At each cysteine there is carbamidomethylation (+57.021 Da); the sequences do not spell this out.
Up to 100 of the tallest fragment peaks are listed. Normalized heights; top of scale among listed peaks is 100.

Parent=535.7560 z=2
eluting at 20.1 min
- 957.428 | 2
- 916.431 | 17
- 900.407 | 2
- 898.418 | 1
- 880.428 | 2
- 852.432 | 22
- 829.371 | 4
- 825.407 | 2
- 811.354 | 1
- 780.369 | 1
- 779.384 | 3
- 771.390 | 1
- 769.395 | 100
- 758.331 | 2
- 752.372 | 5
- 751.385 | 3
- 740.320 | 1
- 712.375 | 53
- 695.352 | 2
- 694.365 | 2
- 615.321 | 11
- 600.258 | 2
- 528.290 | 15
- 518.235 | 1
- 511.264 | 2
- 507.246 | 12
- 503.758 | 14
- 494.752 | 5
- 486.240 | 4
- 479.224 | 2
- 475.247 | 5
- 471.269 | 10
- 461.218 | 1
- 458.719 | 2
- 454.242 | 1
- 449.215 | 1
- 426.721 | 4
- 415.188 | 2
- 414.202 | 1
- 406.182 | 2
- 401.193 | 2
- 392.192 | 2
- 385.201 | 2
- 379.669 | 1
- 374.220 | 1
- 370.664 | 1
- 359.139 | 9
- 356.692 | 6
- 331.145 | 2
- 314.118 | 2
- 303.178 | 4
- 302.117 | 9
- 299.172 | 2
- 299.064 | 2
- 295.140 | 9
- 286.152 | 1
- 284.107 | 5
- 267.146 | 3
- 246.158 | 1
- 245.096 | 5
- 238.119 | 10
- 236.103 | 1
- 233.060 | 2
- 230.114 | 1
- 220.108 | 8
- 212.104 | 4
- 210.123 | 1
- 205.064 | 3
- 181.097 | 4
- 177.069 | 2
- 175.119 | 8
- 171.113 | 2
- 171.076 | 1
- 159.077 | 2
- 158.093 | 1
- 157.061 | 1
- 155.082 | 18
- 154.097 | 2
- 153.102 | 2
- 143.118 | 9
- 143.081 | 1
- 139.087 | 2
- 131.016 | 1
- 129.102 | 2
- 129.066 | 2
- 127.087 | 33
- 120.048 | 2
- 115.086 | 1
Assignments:
m/z 175.119: y1
m/z 246.158: y2
m/z 303.178: y3
m/z 471.269: y5
m/z 528.290: y6
m/z 615.321: y7
m/z 712.375: y8
m/z 356.692: y8^2
m/z 769.395: y9
m/z 385.201: y9^2
m/z 916.431: y10
m/z 458.719: y10^2
m/z 507.246: y11^2
m/z 155.082: b2
m/z 302.117: b3
m/z 359.139: b4
m/z 158.093: y1-NH3
m/z 286.152: y3-NH3
m/z 454.242: y5-NH3
m/z 511.264: y6-NH3
m/z 694.365: y8-H2O
m/z 695.352: y8-NH3
m/z 751.385: y9-H2O
m/z 752.372: y9-NH3
m/z 852.432: y10-CH4SO
m/z 898.418: y10-H2O
m/z 426.721: y10-CH4SO^2
m/z 475.247: y11-CH4SO^2
m/z 238.119: b3-CH4SO
m/z 284.107: b3-H2O
m/z 295.140: b4-CH4SO
m/z 392.192: b5-CH4SO
m/z 479.224: b6-CH4SO
m/z 127.087: a2
m/z 331.145: a4
m/z 503.758: parent-CH4SO^2
m/z 129.066: internal AG
m/z 177.069: internal M[Oxidation]G-CO
m/z 205.064: internal M[Oxidation]G
m/z 245.096: internal PM[Oxidation]
Peptide call: GPM[Oxidation]GPSGPAGAR, 99%
PTMs: oxidation on M3 | Monoisotopic mass: 1069.4975 Da | Bond coverage: 10 of 11 | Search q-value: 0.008

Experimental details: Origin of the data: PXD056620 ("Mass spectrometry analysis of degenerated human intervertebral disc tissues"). Organism(s): Homo sapiens. Degenerated human intervertebral disc tissues from patients undergoing surgery for low back pain were graded histologically as mild or severe degeneration. Label-free proteomics compared protein abundance between the two groups, with matched plasma also analysed. Sample conditions: material: intervertebral disc; clinical group: degenerative disc disease. The protease used was trypsin. Spectra from Q Exactive HF, fragmentation method HCD.